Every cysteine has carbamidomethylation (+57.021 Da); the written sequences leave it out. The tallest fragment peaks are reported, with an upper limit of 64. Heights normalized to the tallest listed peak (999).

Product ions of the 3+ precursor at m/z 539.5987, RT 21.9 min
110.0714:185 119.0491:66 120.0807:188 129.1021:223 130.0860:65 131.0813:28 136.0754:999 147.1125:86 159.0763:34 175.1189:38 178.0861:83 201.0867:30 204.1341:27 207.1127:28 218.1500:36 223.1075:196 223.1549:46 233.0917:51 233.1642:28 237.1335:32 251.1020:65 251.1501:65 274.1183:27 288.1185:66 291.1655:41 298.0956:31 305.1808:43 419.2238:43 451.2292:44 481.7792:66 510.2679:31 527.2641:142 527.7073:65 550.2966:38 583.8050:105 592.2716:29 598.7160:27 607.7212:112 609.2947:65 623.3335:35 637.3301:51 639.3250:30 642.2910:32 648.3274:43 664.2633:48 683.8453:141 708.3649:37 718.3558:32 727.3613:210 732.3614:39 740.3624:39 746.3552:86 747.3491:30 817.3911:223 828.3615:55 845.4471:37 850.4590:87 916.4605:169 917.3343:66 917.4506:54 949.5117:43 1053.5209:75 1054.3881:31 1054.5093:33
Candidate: YSAELHVAHW(kyn)NSAK 0.90
Formula: C72H105N21O22
Mass error: -0.0 ppm
Intensity explained: 70%
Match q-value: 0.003
Protein match: Carbonic anhydrase 1 (CA1, P00915)
Position in protein: 115-128
Organism: Homo sapiens
Measured neutral mass: 1615.774 Da
Labelled peaks: [(110.0714, "imm H"), (129.1021, "y1-18"), (130.0860, "y1-17"), (131.0813, "internal SA-28"), (136.0754, "imm Y"), (147.1125, "y1"), (159.0763, "internal SA"), (201.0867, "internal AE"), (218.1500, "y2"), (223.1075, "a2"), (223.1549, "internal LH-28"), (233.0917, "b2-18"), (237.1335, "internal HV"), (251.1020, "b2"), (251.1501, "internal LH"), (288.1185, "internal SAE"), (305.1808, "y3"), (419.2238, "y4"), (451.2292, "internal AELH"), (527.2641, "y9^2+"), (583.8050, "y10^2+"), (592.2716, "y5-17"), (609.2947, "y5"), (639.3250, "y11-18^2+"), (648.3274, "y11^2+"), (683.8453, "y12^2+"), (718.3558, "y13-18^2+"), (727.3613, "y13^2+"), (746.3552, "y6"), (817.3911, "y7"), (916.4605, "y8"), (1053.5209, "y9")]

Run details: Species sampled: Homo sapiens. enzyme=trypsin. The mass spectrometer used was Q Exactive, with HCD as the fragmentation method.